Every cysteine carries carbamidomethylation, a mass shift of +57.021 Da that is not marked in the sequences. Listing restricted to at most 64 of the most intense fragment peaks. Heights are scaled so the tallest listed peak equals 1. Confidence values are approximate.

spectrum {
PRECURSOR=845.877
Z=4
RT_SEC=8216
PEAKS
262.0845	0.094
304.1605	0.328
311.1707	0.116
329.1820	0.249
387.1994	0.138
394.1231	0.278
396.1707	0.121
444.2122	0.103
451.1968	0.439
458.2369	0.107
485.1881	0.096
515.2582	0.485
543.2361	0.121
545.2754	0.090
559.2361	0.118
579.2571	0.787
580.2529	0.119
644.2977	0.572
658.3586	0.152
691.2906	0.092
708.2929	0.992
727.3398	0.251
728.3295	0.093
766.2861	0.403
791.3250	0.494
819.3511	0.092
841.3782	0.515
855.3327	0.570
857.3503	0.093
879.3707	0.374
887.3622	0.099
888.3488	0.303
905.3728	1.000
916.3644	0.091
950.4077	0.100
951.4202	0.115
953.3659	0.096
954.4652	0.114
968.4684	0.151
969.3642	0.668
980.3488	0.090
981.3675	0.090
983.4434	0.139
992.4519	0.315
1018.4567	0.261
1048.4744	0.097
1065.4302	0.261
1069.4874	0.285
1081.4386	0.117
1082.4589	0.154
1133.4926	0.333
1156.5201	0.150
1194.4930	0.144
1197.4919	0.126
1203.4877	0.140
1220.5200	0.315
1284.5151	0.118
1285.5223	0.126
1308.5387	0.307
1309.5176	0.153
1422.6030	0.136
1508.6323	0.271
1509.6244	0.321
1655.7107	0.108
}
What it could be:
  GLGTFSLNEDALKDEYDDLSDLNM(ox)EQM(ox)ER (confidence 0.90)
PTMs: oxidation on M24 and oxidation on M27; Cleavages seen: 11 of 28; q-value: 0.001; From protein: PGRMC1_2 (MEDL_12809, A0A8S3QME0); Neutral mass: 3379.479 Da; Order taken from the database: G1-T4, F5-D18, E28-R29
Ion assignments: {"304.1605": "y2", "451.1968": "y3", "579.2571": "y4", "708.2929": "y5", "855.3327": "y6", "969.3642": "y7", "485.1881": "y7^2", "1082.4589": "y8", "1197.4919": "y9", "1284.5151": "y10", "329.1820": "b4", "992.4519": "b18^2", "387.1994": "y3-64", "515.2582": "y4-64", "644.2977": "y5-64", "905.3728": "y7-64", "1018.4567": "y8-64", "1065.4302": "y8-17", "1133.4926": "y9-64", "1220.5200": "y10-64", "887.3622": "y14-17^2", "311.1707": "b4-18", "458.2369": "b5-18", "545.2754": "b6-18", "658.3586": "b7-18", "983.4434": "b18-18^2", "841.3782": "parent-18^4", "262.0845": "int(NM(ox))", "394.1231": "int(YDD)", "1285.5223": "y10+i"}

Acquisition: The analysed material came from Mytilus edulis. The sample: material: digestive gland mitochondria; extract: phosphoprotein enrichment; treatment: hypoxia-reoxygenation (10 min anoxia, 15 min reoxygenation). The proteins underwent trypsin digestion. The instrument was Q Exactive.